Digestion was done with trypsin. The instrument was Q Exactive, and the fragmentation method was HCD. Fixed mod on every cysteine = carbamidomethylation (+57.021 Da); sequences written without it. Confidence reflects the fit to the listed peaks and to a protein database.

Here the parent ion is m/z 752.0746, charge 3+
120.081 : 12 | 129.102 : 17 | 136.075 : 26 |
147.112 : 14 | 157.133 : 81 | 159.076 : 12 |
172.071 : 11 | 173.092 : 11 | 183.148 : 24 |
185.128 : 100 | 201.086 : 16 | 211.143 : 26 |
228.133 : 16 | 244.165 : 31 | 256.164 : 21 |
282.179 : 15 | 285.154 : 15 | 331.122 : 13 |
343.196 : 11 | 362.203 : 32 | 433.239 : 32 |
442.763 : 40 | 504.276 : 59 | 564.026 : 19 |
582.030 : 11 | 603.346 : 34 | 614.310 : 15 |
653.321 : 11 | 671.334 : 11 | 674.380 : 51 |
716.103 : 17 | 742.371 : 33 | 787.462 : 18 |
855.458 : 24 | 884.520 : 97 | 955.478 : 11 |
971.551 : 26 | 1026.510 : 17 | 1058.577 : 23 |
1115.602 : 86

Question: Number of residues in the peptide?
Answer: Length: 24 residues.

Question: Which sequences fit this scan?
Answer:
1. ALASGDVQIGNIGSSPLAVAASQK | very strong, 99%

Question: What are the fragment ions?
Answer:
129.102	y1-H2O
147.112	y1
157.133	a2
159.076	int. AS
172.071	int. GN
173.092	y3-NH3^2
183.148	int. PL-CO
185.128	b2
211.143	int. PL
228.133	int. VQ
256.164	b3
282.179	int. PLA
285.154	int. IGN
331.122	int. ASGD
343.196	b4
362.203	y3
433.239	y4
442.763	y9^2
504.276	y5
603.346	y6
614.310	b7
674.380	y7
742.371	b8
787.462	y8
855.458	b9
884.520	y9
971.551	y10
1026.510	b11
1058.577	y11
1115.602	y12